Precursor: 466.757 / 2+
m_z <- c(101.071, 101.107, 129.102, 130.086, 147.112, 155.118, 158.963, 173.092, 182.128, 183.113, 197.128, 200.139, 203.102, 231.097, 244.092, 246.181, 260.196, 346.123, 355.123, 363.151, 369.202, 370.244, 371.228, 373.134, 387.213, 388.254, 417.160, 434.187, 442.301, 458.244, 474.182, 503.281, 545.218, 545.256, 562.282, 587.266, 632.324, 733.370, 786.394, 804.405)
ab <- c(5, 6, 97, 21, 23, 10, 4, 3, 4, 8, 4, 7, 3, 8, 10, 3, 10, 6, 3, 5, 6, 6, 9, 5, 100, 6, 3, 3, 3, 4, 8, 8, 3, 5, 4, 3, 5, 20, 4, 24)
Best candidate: KATEDQLK
ID confidence: 99%
Cleavages seen: 7 of 7 | Source protein: Albumin (Alb, P02770) | Position in protein: 562-569 | Cleavage: one end was not made by the enzyme | Order not shown by the fragments: none
Peak annotations: 129.10: y1-H2O; 804.41: y7; 147.11: y1; 130.09: y1-NH3; 733.37: y6; 260.20: y2; 371.23: y3-NH3; 474.18: int TEDQ; 183.11: b2-NH3; 503.28: y4; 200.14: b2; 101.11: a1; 370.24: y3-H2O; 388.25: y3; 346.12: int TED; 373.13: int EDQ; 545.26: b5; 632.32: y5; 101.07: immonium Q; 786.39: b7; 182.13: b2-H2O; 458.24: parent-NH3++; 355.12: int EDQ-H2O; 417.16: int ATED

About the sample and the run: The sample originates from Rattus norvegicus. Recorded for this sample: method: nanoLC-MS/MS, data-dependent acquisition, label-free. Digestion enzyme: trypsin.